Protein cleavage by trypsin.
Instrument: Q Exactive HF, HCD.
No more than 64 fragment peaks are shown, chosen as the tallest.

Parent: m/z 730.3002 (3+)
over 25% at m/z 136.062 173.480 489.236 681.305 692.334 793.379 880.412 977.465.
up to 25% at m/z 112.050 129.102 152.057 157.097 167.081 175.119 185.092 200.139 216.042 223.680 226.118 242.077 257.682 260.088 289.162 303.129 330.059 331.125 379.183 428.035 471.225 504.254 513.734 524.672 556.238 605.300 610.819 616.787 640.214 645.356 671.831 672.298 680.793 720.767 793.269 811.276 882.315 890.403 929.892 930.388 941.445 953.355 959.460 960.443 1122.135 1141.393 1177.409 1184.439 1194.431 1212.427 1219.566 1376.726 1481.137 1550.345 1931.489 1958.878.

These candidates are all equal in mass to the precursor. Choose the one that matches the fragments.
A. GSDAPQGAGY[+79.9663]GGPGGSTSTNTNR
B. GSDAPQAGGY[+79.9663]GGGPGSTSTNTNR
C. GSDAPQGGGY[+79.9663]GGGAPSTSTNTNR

C: GSDAPQGGGY[+79.9663]GGGAPSTSTNTNR.

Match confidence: very strong
Fragment ions: y9 at 977.465, y8 at 880.412, y7 at 793.379, y9++ at 489.236, y6 at 692.334, b14 at 1212.427, b13 at 1141.393, b3 at 260.088, y5 at 605.300, internal PS-CO at 157.097, internal PQGGGY[+79.9663] at 640.214, internal PS at 185.092, y4 at 504.254, y9-H2O at 959.460, b3-H2O at 242.077, b14-H2O at 1194.431, internal PQ at 226.118, b6 at 556.238, y9-NH3 at 960.443, y1 at 175.119, y19++ isotope at 930.388, internal PS-H2O at 167.081, b4 at 331.125, y13 at 1219.566, imm. Y(ph) at 216.042, a14 at 1184.439, y2 at 289.162, y19++ at 929.892, a4 at 303.129